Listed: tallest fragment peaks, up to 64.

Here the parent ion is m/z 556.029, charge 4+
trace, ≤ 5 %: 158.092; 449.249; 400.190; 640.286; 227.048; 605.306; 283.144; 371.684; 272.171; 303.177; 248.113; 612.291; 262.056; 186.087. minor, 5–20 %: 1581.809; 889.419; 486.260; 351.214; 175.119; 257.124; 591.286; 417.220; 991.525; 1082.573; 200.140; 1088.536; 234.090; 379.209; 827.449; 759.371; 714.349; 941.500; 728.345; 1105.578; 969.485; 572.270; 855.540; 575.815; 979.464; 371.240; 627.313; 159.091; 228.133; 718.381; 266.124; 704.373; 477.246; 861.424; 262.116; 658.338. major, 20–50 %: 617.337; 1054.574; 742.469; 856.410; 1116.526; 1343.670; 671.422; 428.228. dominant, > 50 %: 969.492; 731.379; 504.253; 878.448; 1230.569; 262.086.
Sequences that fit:
1. (carb)-SMLGAHPELHNIFNISNQR [strong, 90%]
Modifications: carbamylation on the N-terminus; Molecular formula: C95H149N31O29S; Monoisotopic mass: 2220.0858 Da; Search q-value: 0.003; Order not fixed by the main ion series: S1-M2, L3-H6, P7-L9
Fragment assignments:
ion	m/z
y_6	731.379
y_4	504.253
y_7	878.448
b_11	1230.569
b_2	262.086
y_5	617.337
b_10	1116.526
y_13	1581.809
y_1	175.119
int. PELHN	591.286
y_3	417.220
y_8	991.525
int. NI-CO	200.140
a_10	1088.536
a_2	234.090
int. LGAH	379.209
y_6-NH3	714.349
y_9	1105.578
b_9	979.464
int. NI	228.133
int. GAH	266.124
int. PELHNI	704.373
int. HPEL	477.246
y_7-NH3	861.424
int. FN	262.116
y_1-NH3	158.092
y_3-NH3	400.190
b_6	640.286
y_2	303.177
a_6	612.291

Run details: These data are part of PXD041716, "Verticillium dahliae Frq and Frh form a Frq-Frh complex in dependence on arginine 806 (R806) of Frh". The sample was sourced from Verticillium dahliae JR2. Mycelia grown 2 days in simulated xylem medium in light; GFP-trap pull-down; chloroform-methanol extraction; trypsin digestion with RapiGest; StageTip cleanup; LC-MS/MS on Q Exactive HF (HCD); MaxQuant/Perseus label-free analysis. Conditions of this sample: strain: JR2; material: mycelium; medium: simulated xylem medium; time: 2 days; extract: GFP pull-down eluate. The peptides result from digestion with trypsin. The data come from Q Exactive HF. Where isotope peaks gave a fragment's charge, it was converted to its singly charged m/z.